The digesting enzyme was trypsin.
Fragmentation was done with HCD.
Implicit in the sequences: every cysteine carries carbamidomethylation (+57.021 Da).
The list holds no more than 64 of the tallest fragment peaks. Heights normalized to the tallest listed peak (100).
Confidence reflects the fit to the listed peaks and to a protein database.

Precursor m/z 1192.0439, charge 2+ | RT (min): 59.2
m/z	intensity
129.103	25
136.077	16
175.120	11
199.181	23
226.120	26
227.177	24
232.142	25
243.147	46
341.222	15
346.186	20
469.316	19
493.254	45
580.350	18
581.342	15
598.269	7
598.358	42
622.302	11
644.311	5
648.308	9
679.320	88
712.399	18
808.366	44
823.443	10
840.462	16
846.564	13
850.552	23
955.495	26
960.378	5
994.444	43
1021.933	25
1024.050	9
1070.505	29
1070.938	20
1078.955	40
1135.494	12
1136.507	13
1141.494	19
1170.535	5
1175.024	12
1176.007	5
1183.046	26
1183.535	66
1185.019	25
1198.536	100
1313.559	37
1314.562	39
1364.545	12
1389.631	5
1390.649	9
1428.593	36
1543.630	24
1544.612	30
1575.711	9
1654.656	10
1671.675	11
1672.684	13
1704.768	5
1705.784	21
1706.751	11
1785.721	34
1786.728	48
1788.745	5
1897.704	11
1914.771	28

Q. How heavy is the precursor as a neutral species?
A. Taking the proton mass 1.00728 off the m/z and then multiplying by 2 gives 2382.073 Da.

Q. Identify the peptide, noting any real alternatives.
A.
- ILNKENQDDDGFWEGEFNGR (confidence 99%)

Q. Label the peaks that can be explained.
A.
y1: 175.120
a2: 199.181
b2: 227.177
y2: 232.142
int(NK): 243.147
b3: 341.222
y3: 346.186
b4: 469.316
y4: 493.254
b5-H2O: 580.350
b5-NH3: 581.342
b5: 598.358
y5: 622.302
y6: 679.320
b6: 712.399
y7: 808.366
b7-NH3: 823.443
b7: 840.462
b8: 955.495
y8: 994.444
y17++: 1021.933
b9: 1070.505
y18++: 1078.955
y19++: 1135.494
precursor-H2O++: 1183.046
precursor-NH3++: 1183.535
y10: 1198.536
y11: 1313.559
y11 iso1: 1314.562
b12: 1389.631
y12: 1428.593
y13: 1543.630
b13: 1575.711
y14-NH3: 1654.656
y14: 1671.675
y14 iso1: 1672.684
b14: 1704.768
y15: 1785.721
y15 iso1: 1786.728
y16: 1914.771